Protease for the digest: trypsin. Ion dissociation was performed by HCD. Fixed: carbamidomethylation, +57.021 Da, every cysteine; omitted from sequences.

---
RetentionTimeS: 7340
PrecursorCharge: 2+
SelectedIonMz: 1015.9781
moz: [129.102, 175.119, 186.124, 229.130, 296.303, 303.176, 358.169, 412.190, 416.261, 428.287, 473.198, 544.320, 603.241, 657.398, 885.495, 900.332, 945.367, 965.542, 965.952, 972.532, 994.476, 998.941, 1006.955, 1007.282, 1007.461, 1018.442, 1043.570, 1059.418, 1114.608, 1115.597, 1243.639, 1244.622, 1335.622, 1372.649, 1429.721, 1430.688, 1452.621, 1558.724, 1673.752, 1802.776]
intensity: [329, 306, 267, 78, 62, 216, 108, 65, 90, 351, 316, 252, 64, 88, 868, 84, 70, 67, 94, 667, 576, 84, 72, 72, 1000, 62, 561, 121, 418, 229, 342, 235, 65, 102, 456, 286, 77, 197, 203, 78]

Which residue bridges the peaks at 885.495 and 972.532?
Peak-to-peak difference 87.037; matches serine (S), residue mass 87.032.

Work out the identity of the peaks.
175.119 (y_1 +R), 303.176 (y_2 +Q), 416.261 (y_3 +I), 544.320 (y_4 +Q), 657.398 (y_5 +L), 885.495 (y_7 +PM), 972.532 (y_8 +S), 1043.570 (y_9 +A), 1114.608 (y_10 +A), 1243.639 (y_11 +E), 1429.721 (y_13 +GE), 1558.724 (y_14 +E), 1673.752 (y_15 +D), 965.952 (y_17 2+ +KE), 229.130 (b_2 +[+43.0058]-GK), 358.169 (b_3 +E), 473.198 (b_4 +D), 1059.418 (b_10), 900.332 (b_8-NH3), 1006.955 (prec-H2O 2+), 1007.461 (prec-NH3 2+)

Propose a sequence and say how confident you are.
[+43.0058]-GKEDEGEEAASPMLQIQR, probability 99%

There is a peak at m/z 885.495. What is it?
At m/z 885.495 the ion is y_7, which denotes the last 7 residues (PMLQIQR), charge 1+.

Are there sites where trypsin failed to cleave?
Missed cleavages: 1; C-terminal to K2.

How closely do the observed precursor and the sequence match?
Calculated m/z: 1015.9760; error: +2.0 ppm.

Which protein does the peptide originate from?
Cytoplasmic dynein 1 heavy chain 1 (DYNC1H1, Q14204), residues 2400 to 2417.